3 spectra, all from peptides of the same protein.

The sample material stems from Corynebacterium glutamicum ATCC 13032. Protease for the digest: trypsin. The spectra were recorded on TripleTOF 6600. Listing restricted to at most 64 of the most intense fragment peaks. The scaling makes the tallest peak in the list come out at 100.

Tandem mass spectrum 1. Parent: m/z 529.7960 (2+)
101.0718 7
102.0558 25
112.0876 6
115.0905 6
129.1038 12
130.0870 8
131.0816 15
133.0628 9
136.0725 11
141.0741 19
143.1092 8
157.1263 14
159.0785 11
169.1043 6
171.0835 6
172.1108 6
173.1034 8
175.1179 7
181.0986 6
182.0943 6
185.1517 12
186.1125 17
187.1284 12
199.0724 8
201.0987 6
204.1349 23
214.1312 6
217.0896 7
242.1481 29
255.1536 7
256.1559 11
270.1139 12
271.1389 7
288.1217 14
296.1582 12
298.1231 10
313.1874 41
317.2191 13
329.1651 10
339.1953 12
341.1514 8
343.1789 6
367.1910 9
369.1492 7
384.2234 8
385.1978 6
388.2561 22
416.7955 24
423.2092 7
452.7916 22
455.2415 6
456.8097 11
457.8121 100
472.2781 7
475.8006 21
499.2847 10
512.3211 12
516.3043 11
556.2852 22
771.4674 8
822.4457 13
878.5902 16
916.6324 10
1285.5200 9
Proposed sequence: ASEAALQALGK (confident)
Matched peaks:
101.0718 7 imm. Q
102.0558 25 imm. E
112.0876 6 none
115.0905 6 none
129.1038 12 y1-H2O
130.0870 8 y1-NH3
131.0816 15 a2
133.0628 9 none
136.0725 11 none
141.0741 19 none
143.1092 8 none
157.1263 14 none
159.0785 11 b2
169.1043 6 none
171.0835 6 none
172.1108 6 none
173.1034 8 none
175.1179 7 none
181.0986 6 none
182.0943 6 none
185.1517 12 none
186.1125 17 none
187.1284 12 none
199.0724 8 none
201.0987 6 none
204.1349 23 y2
214.1312 6 none
217.0896 7 none
242.1481 29 none
255.1536 7 none
256.1559 11 none
270.1139 12 none
271.1389 7 none
288.1217 14 b3
296.1582 12 none
298.1231 10 none
313.1874 41 none
317.2191 13 y3
329.1651 10 none
339.1953 12 none
341.1514 8 b4-H2O
343.1789 6 none
367.1910 9 none
369.1492 7 none
384.2234 8 none
385.1978 6 none
388.2561 22 y4
416.7955 24 none
423.2092 7 none
452.7916 22 none
455.2415 6 none
456.8097 11 none
457.8121 100 none
472.2781 7 none
475.8006 21 none
499.2847 10 y5-NH3
512.3211 12 none
516.3043 11 y5
556.2852 22 none
771.4674 8 y8
822.4457 13 none
878.5902 16 none
916.6324 10 none
1285.5200 9 none

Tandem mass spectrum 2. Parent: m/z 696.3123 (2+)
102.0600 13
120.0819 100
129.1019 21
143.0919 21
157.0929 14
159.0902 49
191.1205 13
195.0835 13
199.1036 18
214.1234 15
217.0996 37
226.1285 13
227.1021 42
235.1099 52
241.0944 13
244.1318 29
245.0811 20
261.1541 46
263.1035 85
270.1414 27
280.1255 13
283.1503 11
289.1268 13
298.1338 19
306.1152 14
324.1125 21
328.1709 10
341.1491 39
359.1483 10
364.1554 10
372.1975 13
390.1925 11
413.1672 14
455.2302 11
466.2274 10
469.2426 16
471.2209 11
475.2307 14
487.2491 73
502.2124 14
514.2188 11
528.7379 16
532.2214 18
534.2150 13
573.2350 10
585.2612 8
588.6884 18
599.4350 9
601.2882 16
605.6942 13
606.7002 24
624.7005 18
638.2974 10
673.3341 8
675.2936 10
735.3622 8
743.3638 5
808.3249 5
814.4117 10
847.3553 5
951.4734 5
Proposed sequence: FDEWAAANPENK (confident)
Matched peaks:
102.0600 13 none
120.0819 100 imm. F
129.1019 21 y1-H2O
143.0919 21 none
157.0929 14 none
159.0902 49 imm. W
191.1205 13 none
195.0835 13 none
199.1036 18 none
214.1234 15 none
217.0996 37 none
226.1285 13 none
227.1021 42 internal PE
235.1099 52 a2
241.0944 13 none
244.1318 29 y2-NH3
245.0811 20 none
261.1541 46 y2
263.1035 85 b2
270.1414 27 none
280.1255 13 none
283.1503 11 none
289.1268 13 none
298.1338 19 none
306.1152 14 none
324.1125 21 none
328.1709 10 none
341.1491 39 none
359.1483 10 none
364.1554 10 a3
372.1975 13 none
390.1925 11 y3
413.1672 14 none
455.2302 11 none
466.2274 10 none
469.2426 16 y4-H2O
471.2209 11 none
475.2307 14 none
487.2491 73 y4
502.2124 14 none
514.2188 11 none
528.7379 16 none
532.2214 18 none
534.2150 13 none
573.2350 10 none
585.2612 8 none
588.6884 18 none
599.4350 9 none
601.2882 16 y5
605.6942 13 none
606.7002 24 none
624.7005 18 none
638.2974 10 none
673.3341 8 none
675.2936 10 none
735.3622 8 none
743.3638 5 y7
808.3249 5 none
814.4117 10 y8
847.3553 5 none
951.4734 5 none

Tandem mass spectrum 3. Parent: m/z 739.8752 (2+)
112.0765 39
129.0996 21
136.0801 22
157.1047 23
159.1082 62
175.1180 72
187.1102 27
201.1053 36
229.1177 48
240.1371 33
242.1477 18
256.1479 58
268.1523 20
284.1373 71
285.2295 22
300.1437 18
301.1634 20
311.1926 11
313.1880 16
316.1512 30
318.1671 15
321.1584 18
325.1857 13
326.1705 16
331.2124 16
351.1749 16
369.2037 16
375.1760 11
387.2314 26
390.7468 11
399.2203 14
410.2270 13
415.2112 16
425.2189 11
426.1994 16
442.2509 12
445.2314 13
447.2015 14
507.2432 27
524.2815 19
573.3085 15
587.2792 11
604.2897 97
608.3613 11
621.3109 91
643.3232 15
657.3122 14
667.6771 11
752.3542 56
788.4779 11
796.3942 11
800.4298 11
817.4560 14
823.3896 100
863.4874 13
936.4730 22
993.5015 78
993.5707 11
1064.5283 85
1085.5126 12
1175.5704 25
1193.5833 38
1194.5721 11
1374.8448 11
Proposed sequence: VSVEAGIAMPWYR (confident)
Matched peaks:
112.0765 39 none
129.0996 21 none
136.0801 22 none
157.1047 23 none
159.1082 62 none
175.1180 72 y1
187.1102 27 b2
201.1053 36 none
229.1177 48 internal VE
240.1371 33 none
242.1477 18 internal AGI
256.1479 58 none
268.1523 20 none
284.1373 71 internal PW
285.2295 22 none
300.1437 18 none
301.1634 20 none
311.1926 11 none
313.1880 16 internal AGIA
316.1512 30 internal SVE
318.1671 15 none
321.1584 18 y2-NH3
325.1857 13 none
326.1705 16 none
331.2124 16 none
351.1749 16 none
369.2037 16 none
375.1760 11 none
387.2314 26 none
390.7468 11 none
399.2203 14 none
410.2270 13 none
415.2112 16 b4
425.2189 11 none
426.1994 16 none
442.2509 12 none
445.2314 13 none
447.2015 14 internal PWY
507.2432 27 none
524.2815 19 none
573.3085 15 none
587.2792 11 none
604.2897 97 y4-NH3
608.3613 11 none
621.3109 91 y4
643.3232 15 none
657.3122 14 none
667.6771 11 none
752.3542 56 y5
788.4779 11 none
796.3942 11 none
800.4298 11 none
817.4560 14 none
823.3896 100 y6
863.4874 13 none
936.4730 22 y7
993.5015 78 y8
993.5707 11 none
1064.5283 85 y9
1085.5126 12 none
1175.5704 25 y10-H2O
1193.5833 38 y10
1194.5721 11 none
1374.8448 11 none

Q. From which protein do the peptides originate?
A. Transketolase (Cgl1574, Q8NQ65).

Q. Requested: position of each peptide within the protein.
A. FDEWAAANPENK (314-325), ASEAALQALGK (359-369), VSVEAGIAMPWYR (620-632).

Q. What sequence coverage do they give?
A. They cover 36 of 676 residues (5%).